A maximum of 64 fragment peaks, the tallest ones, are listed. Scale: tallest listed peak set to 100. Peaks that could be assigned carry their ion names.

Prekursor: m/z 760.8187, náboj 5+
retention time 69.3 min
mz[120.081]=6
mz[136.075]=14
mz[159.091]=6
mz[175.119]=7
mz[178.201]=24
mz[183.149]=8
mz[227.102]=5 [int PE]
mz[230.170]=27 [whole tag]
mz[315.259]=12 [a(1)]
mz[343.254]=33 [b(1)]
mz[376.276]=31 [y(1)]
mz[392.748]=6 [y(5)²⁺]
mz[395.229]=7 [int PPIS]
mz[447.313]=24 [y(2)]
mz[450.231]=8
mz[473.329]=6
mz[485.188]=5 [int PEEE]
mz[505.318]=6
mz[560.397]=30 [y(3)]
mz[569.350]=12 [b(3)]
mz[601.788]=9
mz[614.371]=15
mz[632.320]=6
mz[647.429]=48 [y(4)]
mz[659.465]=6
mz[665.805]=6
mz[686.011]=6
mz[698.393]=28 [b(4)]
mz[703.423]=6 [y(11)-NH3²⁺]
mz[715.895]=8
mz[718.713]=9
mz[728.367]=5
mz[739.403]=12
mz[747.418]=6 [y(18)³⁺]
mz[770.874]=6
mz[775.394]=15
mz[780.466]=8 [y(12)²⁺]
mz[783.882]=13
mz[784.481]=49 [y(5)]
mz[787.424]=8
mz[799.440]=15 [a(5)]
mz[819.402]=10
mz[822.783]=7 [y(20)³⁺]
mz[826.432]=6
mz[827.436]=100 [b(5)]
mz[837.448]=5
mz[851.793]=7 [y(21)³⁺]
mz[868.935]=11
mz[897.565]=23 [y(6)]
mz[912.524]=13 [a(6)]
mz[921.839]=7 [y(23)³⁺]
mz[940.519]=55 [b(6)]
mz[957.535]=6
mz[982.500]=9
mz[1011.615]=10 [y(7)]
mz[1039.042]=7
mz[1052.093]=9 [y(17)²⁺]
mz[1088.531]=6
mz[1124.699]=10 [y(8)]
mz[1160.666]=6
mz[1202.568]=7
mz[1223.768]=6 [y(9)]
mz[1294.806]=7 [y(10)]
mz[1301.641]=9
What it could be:
  [TMT6plex]-IPEEELPPISPEHSVEEVHQAVLNLHSIAK[TMT6plex] - confident
Modifications: a TMT 6/10/11-plex tag on the N-terminus and a TMT 6/10/11-plex tag on K30
Elemental formula: C165[13C]8H277N41[15N]2O52
Theoretical neutral mass: 3799.0562 Da
Mass error: +0.2 ppm
Share of listed intensity explained: 68%
Bond coverage: 21 of 29
Species: Mus musculus
Neutral mass: 3799.057 Da
Stretches of unproven order: P2-E3, P8-I9, P11-E12, S14-V18, H19-Q20

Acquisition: The sample derives from Mus musculus. Conditions of this sample: run type: fraction series; material: liver; genotype: Hlcs floxed; time: 24 h fasted; tmt mix: eGFP-injected control and iCre-injected Hlcs liver knockout; fraction: 4. The peptides come from proteins digested with trypsin. Spectra were recorded on Orbitrap Fusion Lumos using HCD fragmentation.